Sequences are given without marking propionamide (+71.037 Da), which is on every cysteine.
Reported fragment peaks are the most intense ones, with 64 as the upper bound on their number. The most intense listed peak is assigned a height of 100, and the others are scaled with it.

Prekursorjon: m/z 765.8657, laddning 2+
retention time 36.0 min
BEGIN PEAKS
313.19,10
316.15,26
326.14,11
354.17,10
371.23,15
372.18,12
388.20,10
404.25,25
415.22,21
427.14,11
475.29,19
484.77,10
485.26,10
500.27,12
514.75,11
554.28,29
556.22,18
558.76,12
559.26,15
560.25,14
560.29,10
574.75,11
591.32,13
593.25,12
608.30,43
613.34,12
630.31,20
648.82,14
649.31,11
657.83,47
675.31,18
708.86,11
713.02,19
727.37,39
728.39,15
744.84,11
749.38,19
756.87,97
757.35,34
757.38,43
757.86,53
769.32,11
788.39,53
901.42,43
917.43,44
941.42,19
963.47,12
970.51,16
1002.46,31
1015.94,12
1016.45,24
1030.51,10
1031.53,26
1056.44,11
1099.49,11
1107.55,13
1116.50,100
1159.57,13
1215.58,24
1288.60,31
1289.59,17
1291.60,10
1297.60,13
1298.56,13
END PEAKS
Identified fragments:
1116.50	y10
756.87	prec-H2O^2
657.83	y12^2
608.30	y11^2
901.42	y8
727.37	y7
757.35	prec-NH3^2
1002.46	y9
316.15	b3
404.25	y4
1215.58	y11
415.22	b4
630.31	b6
941.42	b8
475.29	y5
559.26	y10^2 iso1
648.82	y12-H2O^2
1297.60	b12
558.76	y10^2
427.14	internal CHD
649.31	y12-NH3^2
1099.49	y10-NH3
1056.44	b9
313.19	internal VVN
Match: TDVVNTCHDAGISK, probability 0.99
Modifications: only the fixed ones
Theoretical neutral mass: 1529.7144 Da
Precursor error: +1.6 ppm
Explained intensity: 49%
Bonds covered: 10 of 13
Protein: RNA-splicing ligase RtcB homolog (RTCB, Q9Y3I0)
Observed mass: 1529.717 Da
Order not fixed by the main ion series: T1-D2, G11-I12, S13-K14

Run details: The analysed material came from Homo sapiens. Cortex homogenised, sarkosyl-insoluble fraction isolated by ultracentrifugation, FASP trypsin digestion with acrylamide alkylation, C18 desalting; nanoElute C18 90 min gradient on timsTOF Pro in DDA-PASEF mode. Conditions of this sample: material: cerebral cortex; clinical group: chronic traumatic encephalopathy; extract: sarkosyl-insoluble fraction. The proteins underwent trypsin digestion. Spectrometer: timsTOF Pro.